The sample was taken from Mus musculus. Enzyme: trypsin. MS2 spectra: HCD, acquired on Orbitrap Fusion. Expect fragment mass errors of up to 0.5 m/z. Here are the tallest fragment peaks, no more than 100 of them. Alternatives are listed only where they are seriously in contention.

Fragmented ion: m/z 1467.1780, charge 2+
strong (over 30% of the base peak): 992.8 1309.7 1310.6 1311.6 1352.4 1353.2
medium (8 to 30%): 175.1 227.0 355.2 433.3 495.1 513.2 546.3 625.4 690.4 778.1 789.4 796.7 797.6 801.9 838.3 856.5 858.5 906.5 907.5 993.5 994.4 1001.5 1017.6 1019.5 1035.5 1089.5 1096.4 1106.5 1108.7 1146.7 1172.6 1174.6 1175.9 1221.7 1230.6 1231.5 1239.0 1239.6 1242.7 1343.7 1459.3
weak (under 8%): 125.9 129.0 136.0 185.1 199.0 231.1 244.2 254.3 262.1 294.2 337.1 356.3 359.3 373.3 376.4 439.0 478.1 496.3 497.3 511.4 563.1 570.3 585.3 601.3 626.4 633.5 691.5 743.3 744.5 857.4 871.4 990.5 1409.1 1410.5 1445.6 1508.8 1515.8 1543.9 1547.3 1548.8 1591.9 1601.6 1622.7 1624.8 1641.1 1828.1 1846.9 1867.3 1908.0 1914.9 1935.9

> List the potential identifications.
#1 TEPEQGTLYSPEQTSLHESEGSLGNSR - very high

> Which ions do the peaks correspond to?
y1 (175.1) | b2 (231.1) | y2-H2O (244.2) | y2 (262.1) | y3-NH3 (359.3) | y3 (376.4) | y4 (433.3) | y5 (546.3) | b5 (585.3) | b6-NH3 (625.4) | b6-NH3 M+1 (626.4) | y6 (633.5) | y7 (690.4) | y7 M+1 (691.5) | b7 (743.3) | b8-H2O (838.3) | b8 (856.5) | b8 M+1 (857.4) | y9 (906.5) | y9 M+1 (907.5) | b9-H2O (1001.5) | y10-H2O (1017.6) | b9 (1019.5) | y10 (1035.5) | b10-NH3 (1089.5) | y20++ (1096.4) | b10 (1106.5) | y21++ (1146.7) | y11 (1172.6) | y23++ (1239.0) | y25++ (1352.4) | y18 (1914.9)

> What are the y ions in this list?
y1, y2, y3, y4, y5, y6, y7, y9, y10, y11, y18, y20, y21, y23 and y25.